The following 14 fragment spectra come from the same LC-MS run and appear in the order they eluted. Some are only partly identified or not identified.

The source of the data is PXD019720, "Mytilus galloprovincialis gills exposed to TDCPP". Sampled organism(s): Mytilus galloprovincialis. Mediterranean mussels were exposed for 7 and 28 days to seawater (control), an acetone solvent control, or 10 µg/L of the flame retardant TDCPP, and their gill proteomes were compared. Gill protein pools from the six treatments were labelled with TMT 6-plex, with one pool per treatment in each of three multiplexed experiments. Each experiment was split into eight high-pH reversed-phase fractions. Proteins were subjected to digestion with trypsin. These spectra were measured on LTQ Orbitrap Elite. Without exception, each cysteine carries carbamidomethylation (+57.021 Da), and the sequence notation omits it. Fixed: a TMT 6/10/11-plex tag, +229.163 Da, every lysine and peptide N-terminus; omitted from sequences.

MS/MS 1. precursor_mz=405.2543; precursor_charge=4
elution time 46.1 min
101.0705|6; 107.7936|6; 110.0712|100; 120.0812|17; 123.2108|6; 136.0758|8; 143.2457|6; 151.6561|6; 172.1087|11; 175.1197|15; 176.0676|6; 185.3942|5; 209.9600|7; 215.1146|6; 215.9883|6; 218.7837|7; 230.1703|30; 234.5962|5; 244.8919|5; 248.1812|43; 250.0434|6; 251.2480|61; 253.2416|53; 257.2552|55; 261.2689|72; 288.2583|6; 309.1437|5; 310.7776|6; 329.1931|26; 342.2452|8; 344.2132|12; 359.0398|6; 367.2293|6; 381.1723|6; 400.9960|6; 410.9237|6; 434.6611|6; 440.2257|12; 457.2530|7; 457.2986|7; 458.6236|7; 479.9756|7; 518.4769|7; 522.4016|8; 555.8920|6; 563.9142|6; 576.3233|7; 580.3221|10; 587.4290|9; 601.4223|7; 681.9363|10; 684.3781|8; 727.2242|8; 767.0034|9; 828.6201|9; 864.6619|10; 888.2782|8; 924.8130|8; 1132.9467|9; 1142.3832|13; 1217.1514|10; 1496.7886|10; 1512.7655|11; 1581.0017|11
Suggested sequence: KPLHNIQPGR
Conf.: 0.85
Alternative assignments: other - 0.15
Bonds covered: 5 of 9
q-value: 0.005
Source protein: Uncharacterized protein (MGAL_10B024264, A0A8B6H1S0)
Identified fragments: 175.1197 = y1 +R, 329.1931 = y3 +PG, 457.2530 = y4 +Q, 684.3781 = y6 +NI, 587.4290 = b1 +K, 215.1146 = y2-NH3, 440.2257 = y4-NH3, 400.9960 = precursor-NH3^4, 101.0705 = immonium Q, 110.0712 = immonium H, 230.1703 = tag ion

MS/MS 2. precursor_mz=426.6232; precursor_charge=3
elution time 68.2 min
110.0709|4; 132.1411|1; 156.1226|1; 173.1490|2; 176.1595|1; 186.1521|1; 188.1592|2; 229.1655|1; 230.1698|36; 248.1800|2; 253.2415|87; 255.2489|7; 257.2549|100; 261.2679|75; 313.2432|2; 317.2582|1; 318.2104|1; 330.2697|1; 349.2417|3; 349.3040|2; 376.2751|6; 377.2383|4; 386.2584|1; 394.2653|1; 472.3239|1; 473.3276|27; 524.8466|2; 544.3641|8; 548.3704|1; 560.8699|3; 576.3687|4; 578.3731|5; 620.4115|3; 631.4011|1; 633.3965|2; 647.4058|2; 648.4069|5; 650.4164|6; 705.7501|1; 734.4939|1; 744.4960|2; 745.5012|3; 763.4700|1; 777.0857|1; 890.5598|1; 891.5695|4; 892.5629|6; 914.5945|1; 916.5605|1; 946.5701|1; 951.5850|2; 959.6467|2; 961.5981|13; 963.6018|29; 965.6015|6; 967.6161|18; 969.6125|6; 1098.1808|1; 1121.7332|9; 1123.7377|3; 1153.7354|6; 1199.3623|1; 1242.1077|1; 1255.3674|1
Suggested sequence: no peptide assigned

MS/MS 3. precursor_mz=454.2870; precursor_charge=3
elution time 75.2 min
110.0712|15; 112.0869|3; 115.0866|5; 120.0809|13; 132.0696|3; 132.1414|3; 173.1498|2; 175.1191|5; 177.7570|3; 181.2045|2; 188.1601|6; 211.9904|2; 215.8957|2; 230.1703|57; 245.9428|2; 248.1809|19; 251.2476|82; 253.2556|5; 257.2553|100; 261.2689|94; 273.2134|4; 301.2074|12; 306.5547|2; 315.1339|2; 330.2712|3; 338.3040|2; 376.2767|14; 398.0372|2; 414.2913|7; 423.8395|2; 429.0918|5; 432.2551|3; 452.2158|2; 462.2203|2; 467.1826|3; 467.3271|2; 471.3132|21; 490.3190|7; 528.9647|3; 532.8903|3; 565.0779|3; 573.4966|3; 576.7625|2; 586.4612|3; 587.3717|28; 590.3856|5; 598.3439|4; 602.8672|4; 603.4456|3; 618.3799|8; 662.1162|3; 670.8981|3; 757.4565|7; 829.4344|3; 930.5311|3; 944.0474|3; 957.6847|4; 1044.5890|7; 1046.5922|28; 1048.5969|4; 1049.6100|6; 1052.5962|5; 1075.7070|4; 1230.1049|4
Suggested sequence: AIGFRPNK
Conf.: 0.98
Bonds covered: 7 of 7
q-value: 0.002
Source protein: Laminin, alpha 3/5 (MGAL_10B077704, A0A8B6G9Q8)
Identified fragments: 376.2767 = y1 +K, 490.3190 = y2 +N, 587.3717 = y3 +P, 301.2074 = b1 +A, 414.2913 = b2 +I, 471.3132 = b3 +G, 618.3799 = b4 +F, 930.5311 = y6-NH3, 757.4565 = b5-NH3, 273.2134 = a1, 590.3856 = a4, 112.0869 = immonium R-NH3, 120.0809 = immonium F, 230.1703 = tag ion

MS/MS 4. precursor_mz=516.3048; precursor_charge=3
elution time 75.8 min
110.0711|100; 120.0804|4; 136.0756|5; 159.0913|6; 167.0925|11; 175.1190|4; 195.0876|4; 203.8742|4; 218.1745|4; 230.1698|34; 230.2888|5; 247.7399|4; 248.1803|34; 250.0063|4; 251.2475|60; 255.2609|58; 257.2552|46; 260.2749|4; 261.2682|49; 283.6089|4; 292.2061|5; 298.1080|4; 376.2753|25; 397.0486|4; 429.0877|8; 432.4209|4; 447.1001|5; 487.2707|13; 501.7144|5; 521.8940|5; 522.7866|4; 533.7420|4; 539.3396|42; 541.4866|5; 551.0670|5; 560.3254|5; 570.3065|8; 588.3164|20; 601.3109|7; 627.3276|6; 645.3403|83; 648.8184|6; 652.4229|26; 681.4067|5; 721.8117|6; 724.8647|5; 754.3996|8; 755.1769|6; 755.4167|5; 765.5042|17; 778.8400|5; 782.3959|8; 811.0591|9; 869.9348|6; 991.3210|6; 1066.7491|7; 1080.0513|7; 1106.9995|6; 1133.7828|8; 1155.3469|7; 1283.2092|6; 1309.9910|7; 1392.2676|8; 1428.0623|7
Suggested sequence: no reliable match

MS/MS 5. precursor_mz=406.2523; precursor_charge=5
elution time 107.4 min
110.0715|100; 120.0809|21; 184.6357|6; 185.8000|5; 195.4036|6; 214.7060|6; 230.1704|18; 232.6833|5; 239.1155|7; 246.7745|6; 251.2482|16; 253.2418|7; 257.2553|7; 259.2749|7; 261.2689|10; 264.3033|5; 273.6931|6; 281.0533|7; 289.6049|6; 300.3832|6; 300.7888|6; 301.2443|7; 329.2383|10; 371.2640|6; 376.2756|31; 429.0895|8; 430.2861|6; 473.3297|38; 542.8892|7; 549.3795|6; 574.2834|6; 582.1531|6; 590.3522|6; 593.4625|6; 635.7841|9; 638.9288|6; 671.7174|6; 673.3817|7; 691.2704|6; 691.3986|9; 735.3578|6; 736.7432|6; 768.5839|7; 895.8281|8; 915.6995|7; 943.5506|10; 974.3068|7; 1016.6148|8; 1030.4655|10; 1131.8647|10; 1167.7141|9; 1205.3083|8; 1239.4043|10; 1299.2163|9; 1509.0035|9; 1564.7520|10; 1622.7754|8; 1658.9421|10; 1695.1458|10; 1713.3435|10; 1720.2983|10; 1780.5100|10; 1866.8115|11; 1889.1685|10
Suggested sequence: VFNTHLLLHHIPK
Conf.: 0.80
Alternative assignments: other - 0.20
Identified fragments: 376.2756 = y1 +K, 473.3297 = y2 +P, 329.2383 = b1 +V, 590.3522 = b3 +FN, 691.3986 = b4 +T, 1167.7141 = b8, 673.3817 = b4-H2O, 301.2443 = a1, 110.0715 = immonium H, 120.0809 = immonium F, 230.1704 = tag ion

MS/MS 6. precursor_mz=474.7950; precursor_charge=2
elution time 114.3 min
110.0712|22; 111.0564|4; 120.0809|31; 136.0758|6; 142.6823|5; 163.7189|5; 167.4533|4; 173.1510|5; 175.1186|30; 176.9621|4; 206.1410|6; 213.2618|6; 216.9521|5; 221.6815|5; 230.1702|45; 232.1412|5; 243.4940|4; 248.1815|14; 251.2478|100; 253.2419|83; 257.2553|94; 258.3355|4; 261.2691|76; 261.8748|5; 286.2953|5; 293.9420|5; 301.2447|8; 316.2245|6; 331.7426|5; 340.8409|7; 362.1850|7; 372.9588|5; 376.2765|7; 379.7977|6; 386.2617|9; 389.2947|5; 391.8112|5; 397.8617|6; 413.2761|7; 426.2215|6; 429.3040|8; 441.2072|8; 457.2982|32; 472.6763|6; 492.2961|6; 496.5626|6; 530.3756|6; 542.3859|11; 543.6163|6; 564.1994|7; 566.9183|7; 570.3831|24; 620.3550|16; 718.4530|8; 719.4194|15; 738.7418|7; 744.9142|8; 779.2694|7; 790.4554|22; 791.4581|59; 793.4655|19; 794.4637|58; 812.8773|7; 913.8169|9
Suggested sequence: VGALFGR
Conf.: 0.75
Alternative assignments: other - 0.25
Identified fragments: 175.1186 = y1 +R, 232.1412 = y2 +G, 492.2961 = y4 +LF, 620.3550 = y6 +GA, 386.2617 = b2 +VG, 457.2982 = b3 +A, 570.3831 = b4 +L, 362.1850 = y3-NH3, 301.2447 = a1, 429.3040 = a3, 542.3859 = a4, 120.0809 = immonium F, 230.1702 = tag ion

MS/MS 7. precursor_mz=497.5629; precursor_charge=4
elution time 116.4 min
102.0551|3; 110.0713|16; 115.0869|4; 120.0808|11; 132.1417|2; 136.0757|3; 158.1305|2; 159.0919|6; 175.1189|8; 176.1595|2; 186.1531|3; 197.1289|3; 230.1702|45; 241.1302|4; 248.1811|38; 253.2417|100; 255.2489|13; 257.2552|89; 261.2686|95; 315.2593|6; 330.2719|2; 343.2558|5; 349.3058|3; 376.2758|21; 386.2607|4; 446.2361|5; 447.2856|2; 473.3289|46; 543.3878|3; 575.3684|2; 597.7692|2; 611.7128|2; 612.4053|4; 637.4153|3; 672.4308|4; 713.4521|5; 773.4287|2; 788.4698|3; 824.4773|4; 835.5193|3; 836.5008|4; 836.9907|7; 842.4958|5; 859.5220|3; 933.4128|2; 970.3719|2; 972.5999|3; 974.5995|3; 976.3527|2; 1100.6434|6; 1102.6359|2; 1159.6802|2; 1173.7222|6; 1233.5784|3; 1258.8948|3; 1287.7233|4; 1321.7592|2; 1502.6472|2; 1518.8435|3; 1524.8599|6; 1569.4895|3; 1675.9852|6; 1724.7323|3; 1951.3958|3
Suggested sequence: IKEWLETRPK
Conf.: 0.95
Bonds covered: 6 of 9
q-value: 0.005
Source protein: Prostaglandin-H2 D-isomerase / glutathione transferase (MGAL_10B028789, A0A8B6DM93)
Identified fragments: 376.2758 = y1 +K, 473.3289 = y2 +P, 859.5220 = y5 +ETR, 972.5999 = y6 +L, 1287.7233 = y8 +EW, 343.2558 = b1 +I, 612.4053 = y3-NH3, 713.4521 = y4-NH3, 842.4958 = y5-NH3, 315.2593 = a1, 102.0551 = immonium E, 159.0919 = immonium W, 230.1702 = tag ion

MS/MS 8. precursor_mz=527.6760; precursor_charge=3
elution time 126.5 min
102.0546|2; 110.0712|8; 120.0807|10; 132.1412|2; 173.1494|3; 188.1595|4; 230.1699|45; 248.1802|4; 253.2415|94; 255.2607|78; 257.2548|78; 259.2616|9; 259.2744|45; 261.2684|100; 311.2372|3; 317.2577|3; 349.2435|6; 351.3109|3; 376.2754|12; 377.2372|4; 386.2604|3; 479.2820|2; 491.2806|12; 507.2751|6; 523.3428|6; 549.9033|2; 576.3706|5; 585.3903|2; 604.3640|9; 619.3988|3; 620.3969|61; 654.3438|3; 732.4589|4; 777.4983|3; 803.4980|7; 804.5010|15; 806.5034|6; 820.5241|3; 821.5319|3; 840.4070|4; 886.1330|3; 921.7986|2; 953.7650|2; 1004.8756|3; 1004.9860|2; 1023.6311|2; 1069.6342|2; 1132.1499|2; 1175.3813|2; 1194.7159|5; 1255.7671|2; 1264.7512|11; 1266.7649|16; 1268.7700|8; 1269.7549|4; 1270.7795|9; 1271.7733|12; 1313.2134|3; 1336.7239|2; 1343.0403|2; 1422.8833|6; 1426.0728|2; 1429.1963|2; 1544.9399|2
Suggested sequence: FNLKPFK
Conf.: 0.80
Alternative assignments: other - 0.20
Identified fragments: 376.2754 = y1 +K, 523.3428 = y2 +F, 620.3969 = y3 +P, 377.2372 = b1 +F, 491.2806 = b2 +N, 604.3640 = b3 +L, 349.2435 = a1, 576.3706 = a3, 120.0807 = immonium F, 230.1699 = tag ion

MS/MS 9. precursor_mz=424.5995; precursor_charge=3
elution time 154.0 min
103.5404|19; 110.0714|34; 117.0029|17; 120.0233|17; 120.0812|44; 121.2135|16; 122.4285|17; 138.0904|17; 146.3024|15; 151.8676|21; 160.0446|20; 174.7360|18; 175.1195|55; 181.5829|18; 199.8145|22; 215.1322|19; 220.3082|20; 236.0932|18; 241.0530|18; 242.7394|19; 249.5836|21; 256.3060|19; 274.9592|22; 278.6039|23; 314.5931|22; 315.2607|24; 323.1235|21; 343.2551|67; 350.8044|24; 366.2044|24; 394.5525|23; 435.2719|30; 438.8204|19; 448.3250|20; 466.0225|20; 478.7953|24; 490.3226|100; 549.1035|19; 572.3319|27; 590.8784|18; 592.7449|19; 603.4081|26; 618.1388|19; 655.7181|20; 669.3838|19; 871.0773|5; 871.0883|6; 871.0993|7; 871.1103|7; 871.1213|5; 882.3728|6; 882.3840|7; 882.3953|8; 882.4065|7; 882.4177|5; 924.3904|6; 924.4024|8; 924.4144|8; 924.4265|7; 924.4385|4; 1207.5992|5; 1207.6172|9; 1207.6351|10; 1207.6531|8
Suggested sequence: LFLPHLFR
Conf.: 0.85
Alternative assignments: other - 0.15
Bonds covered: 6 of 7
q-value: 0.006
Source protein: Proteasome activator subunit 4 (MGAL_10B050625, A0A8B6DN62)
Identified fragments: 175.1195 = y1 +R, 435.2719 = y3 +LF, 572.3319 = y4 +H, 669.3838 = y5 +P, 343.2551 = b1 +L, 490.3226 = b2 +F, 603.4081 = b3 +L, 315.2607 = a1, 110.0714 = immonium H, 120.0812 = immonium F

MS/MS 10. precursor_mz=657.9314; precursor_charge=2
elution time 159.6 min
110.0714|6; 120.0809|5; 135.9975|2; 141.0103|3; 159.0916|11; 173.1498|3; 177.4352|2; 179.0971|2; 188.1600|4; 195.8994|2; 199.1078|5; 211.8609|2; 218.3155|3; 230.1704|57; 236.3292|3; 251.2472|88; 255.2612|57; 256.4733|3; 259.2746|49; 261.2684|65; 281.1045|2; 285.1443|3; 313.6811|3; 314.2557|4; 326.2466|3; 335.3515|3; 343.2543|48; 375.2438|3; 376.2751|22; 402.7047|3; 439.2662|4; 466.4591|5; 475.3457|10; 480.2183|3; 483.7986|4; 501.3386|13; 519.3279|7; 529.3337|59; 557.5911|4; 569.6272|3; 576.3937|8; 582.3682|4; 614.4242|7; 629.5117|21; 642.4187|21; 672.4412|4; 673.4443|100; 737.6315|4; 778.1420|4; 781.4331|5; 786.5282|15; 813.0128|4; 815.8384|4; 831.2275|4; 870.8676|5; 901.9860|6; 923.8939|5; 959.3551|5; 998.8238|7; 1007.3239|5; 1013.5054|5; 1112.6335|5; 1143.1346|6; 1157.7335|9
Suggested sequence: LWIPTVK
Conf.: 0.85
Alternative assignments: other - 0.15
Bonds covered: 6 of 6
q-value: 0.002
Identified fragments: 376.2751 = y1 +K, 475.3457 = y2 +V, 576.3937 = y3 +T, 673.4443 = y4 +P, 786.5282 = y5 +I, 343.2543 = b1 +L, 529.3337 = b2 +W, 642.4187 = b3 +I, 501.3386 = a2, 614.4242 = a3, 159.0916 = immonium W, 230.1704 = tag ion

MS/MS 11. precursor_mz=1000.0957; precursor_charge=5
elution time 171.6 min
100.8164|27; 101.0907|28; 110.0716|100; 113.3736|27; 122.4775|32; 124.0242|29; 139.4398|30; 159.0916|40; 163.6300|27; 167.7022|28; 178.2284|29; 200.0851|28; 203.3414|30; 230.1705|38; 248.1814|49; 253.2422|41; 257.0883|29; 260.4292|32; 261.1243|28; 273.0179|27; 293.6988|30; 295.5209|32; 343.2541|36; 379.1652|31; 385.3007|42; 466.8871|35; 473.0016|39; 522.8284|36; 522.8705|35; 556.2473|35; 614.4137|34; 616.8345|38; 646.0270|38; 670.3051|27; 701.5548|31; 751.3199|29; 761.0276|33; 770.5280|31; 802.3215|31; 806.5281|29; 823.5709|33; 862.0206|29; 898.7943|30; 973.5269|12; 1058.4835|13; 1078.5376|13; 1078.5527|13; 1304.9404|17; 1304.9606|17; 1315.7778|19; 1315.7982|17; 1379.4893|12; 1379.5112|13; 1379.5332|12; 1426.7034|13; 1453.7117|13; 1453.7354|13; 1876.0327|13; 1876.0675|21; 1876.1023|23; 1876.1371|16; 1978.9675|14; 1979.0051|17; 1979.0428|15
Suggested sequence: no reliable match

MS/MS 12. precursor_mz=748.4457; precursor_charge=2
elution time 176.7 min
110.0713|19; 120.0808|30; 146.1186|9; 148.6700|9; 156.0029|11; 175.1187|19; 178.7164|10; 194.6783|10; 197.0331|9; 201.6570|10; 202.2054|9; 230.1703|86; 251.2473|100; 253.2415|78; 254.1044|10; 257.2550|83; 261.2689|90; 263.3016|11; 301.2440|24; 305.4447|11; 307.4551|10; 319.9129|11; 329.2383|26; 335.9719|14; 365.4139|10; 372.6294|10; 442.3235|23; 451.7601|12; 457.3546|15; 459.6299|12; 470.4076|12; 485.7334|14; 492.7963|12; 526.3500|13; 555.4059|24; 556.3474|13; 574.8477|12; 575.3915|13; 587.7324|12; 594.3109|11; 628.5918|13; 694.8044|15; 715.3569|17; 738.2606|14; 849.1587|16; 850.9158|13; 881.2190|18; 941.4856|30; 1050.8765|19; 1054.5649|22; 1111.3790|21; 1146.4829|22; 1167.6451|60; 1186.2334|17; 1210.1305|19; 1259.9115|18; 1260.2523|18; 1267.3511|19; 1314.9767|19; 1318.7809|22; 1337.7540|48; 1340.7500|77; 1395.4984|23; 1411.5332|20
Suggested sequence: VLLATGAFTAFR
Conf.: 0.55
Alternative assignments: other - 0.45
Identified fragments: 175.1187 = y1 +R, 941.4856 = y9, 1054.5649 = y10 +L, 1167.6451 = y11 +L, 329.2383 = b1 +V, 442.3235 = b2 +L, 555.4059 = b3 +L, 301.2440 = a1, 120.0808 = immonium F, 230.1703 = tag ion

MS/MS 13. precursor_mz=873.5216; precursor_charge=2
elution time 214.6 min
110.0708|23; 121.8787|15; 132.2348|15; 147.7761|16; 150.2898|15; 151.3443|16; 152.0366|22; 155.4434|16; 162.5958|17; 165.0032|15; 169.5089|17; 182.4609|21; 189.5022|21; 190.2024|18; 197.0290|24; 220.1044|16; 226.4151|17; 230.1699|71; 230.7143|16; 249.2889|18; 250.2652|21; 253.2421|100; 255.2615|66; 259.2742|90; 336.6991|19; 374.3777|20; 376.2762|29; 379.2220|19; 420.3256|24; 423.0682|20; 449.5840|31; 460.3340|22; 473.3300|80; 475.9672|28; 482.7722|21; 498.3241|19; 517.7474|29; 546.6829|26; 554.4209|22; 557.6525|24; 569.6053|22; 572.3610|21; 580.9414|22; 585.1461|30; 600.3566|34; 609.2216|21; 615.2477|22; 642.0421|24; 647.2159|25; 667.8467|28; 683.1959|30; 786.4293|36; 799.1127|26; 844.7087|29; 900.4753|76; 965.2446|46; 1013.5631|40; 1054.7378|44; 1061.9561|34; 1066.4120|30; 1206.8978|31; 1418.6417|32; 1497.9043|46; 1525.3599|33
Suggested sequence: AEGLWNLFLPK
Conf.: 0.70
Alternative assignments: other - 0.30
Identified fragments: 376.2762 = y1 +K, 473.3300 = y2 +P, 600.3566 = b4, 786.4293 = b5 +W, 900.4753 = b6 +N, 1013.5631 = b7 +L, 572.3610 = a4, 230.1699 = tag ion

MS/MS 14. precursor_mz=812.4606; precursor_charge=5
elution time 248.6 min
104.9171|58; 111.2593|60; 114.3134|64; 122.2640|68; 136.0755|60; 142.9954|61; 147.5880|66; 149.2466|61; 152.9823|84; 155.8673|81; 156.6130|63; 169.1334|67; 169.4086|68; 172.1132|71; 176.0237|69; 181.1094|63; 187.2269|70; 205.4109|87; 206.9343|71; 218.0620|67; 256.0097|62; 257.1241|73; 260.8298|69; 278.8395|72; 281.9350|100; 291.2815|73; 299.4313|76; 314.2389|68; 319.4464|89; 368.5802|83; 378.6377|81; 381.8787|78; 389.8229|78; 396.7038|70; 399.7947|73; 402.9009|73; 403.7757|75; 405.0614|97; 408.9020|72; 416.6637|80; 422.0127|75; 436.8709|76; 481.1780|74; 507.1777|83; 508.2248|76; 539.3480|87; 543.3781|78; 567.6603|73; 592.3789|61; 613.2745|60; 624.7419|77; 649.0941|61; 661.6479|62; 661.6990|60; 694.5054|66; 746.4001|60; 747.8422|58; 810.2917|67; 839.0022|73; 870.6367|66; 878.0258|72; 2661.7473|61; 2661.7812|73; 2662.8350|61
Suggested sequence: unidentified